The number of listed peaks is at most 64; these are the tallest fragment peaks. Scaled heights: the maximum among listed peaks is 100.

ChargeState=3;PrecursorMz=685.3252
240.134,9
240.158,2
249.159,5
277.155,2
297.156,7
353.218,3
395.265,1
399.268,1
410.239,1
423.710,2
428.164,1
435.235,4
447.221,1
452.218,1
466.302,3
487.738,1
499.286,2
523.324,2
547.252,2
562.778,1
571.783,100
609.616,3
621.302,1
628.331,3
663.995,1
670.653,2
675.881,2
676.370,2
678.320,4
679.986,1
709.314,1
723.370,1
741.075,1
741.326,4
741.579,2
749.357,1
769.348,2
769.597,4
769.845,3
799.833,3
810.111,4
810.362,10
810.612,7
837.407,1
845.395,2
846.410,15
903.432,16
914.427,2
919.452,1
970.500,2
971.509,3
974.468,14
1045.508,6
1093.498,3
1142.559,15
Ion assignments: 447.22 y4 | 723.37 y6 +YI | 837.41 y7 +N | 845.40 y14^2+ | 609.62 y15^3+ +H | 664.00 precursor-64^3+
Proposed sequence: NIHGYM(+15.99)KDIENYIQDGK - 40%; other - 60%
Observed mass: 2052.954 Da

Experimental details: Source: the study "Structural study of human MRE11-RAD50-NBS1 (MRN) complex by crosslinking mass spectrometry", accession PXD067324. The origin of the sample is Homo sapiens. Conditions of this sample: material: purified recombinant MRN complex with ATM and DNA; strain: Expi293F (expression host); treatment: BS3 crosslinking with 80 bp dsDNA, ATP and ATM; extract: in-gel trypsin digest. The digestion used trypsin. MS instrument: Orbitrap Exploris 480. Note that fragments of known charge are reported as if singly charged.